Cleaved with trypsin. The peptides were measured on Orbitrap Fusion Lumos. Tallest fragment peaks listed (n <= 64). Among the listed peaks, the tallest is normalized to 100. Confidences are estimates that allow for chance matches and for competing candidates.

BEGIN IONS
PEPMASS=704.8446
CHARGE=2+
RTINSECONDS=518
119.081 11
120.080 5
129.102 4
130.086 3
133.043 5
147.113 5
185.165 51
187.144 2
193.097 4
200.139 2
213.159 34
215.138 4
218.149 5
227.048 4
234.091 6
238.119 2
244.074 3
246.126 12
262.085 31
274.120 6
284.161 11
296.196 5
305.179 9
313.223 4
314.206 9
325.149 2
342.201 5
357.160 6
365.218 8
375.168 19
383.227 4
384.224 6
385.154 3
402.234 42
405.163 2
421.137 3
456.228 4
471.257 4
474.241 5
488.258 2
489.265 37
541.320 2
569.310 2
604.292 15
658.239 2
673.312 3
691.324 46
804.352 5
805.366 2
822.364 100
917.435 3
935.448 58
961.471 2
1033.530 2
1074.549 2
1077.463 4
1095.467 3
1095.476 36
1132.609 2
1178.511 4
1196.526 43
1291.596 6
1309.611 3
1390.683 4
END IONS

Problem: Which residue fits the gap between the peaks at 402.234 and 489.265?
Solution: Difference 87.031, in line with serine (S) (residue mass 87.032).

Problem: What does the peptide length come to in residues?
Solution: A total of 13 residues.

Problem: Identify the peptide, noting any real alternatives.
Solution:
1. VLTC[Carbamidomethyl]IMSDSPSAK, firm, 99%

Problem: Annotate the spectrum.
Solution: 129.102 = y1-H2O | 130.086 = y1-NH3 | 133.043 = immonium C(cam) | 147.113 = y1 | 185.165 = a2 | 187.144 = internal LT-CO | 200.139 = y2-H2O | 213.159 = b2 | 215.138 = internal LT | 218.149 = y2 | 234.091 = internal TC[Carbamidomethyl]-CO | 244.074 = internal TC[Carbamidomethyl]-H2O | 246.126 = internal C[Carbamidomethyl]I-CO | 262.085 = internal TC[Carbamidomethyl] | 274.120 = internal C[Carbamidomethyl]I | 296.196 = b3-H2O | 305.179 = y3 | 314.206 = b3 | 357.160 = internal LTC[Carbamidomethyl]-H2O | 375.168 = internal LTC[Carbamidomethyl] | 384.224 = y4-H2O | 402.234 = y4 | 405.163 = internal C[Carbamidomethyl]IM | 421.137 = internal MSDS | 456.228 = b4-H2O | 471.257 = y5-H2O | 474.241 = b4 | 489.265 = y5 | 569.310 = b5-H2O | 604.292 = y6 | 673.312 = y7-H2O | 691.324 = y7 | 804.352 = y8-H2O | 822.364 = y8 | 917.435 = y9-H2O | 935.448 = y9 | 1077.463 = y10-H2O | 1095.476 = y10 | 1178.511 = y11-H2O | 1196.526 = y11 | 1291.596 = y12-H2O | 1309.611 = y12

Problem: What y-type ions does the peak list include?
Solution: y1, y2, y3, y4, y5, y6, y7, y8, y9, y10, y11 and y12.

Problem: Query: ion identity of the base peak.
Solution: It is y8 at m/z 822.364: the last 8 residues (MSDSPSAK), charge 1+.

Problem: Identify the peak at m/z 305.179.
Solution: The peak at m/z 305.179 is y3: the last 3 residues (SAK), charge 1+.

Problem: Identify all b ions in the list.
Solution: b2, b3 and b4.